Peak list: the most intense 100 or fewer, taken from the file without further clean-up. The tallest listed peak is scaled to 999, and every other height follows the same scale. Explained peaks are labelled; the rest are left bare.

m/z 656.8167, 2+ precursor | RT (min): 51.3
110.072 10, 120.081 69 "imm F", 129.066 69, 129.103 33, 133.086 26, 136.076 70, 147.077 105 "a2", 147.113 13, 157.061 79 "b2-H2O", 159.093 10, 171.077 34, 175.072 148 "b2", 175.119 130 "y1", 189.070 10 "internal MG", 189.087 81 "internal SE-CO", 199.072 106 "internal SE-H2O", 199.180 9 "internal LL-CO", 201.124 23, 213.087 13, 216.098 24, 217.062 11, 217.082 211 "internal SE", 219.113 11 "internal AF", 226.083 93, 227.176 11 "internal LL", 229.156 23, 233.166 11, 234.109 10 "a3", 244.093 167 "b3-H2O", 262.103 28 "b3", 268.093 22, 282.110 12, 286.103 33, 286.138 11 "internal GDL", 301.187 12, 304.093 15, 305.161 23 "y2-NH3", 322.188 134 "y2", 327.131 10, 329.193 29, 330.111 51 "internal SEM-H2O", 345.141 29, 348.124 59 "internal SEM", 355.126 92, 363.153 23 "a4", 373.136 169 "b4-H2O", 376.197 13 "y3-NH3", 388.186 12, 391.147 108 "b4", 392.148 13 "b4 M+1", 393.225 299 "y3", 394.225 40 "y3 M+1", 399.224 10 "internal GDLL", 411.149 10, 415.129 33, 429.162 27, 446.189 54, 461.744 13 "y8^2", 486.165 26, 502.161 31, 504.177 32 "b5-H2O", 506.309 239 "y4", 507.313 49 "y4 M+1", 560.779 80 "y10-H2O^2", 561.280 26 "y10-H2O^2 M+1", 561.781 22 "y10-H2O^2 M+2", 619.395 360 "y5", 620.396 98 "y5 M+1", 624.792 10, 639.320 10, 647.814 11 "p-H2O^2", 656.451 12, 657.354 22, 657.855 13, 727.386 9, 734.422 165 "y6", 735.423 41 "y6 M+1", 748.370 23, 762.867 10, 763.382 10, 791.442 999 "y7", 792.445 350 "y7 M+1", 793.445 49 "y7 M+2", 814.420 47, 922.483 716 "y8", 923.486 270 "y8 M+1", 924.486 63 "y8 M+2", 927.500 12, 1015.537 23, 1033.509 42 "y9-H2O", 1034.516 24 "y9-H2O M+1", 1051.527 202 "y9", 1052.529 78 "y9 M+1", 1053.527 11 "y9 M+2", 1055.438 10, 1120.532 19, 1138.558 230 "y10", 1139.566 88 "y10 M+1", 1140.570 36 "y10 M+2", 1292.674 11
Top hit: SSSEMGDLLAFR, 0.99
PTMs: none
Chemical formula: C55H89N15O20S
Theoretical neutral mass: 1311.6129 Da
Backbone bonds with an ion: 10 of 11
Source protein: Prostacyclin receptor (PTGIR, P43119)

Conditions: The sample comes from Homo sapiens. Tandem mass spectra were obtained by HCD.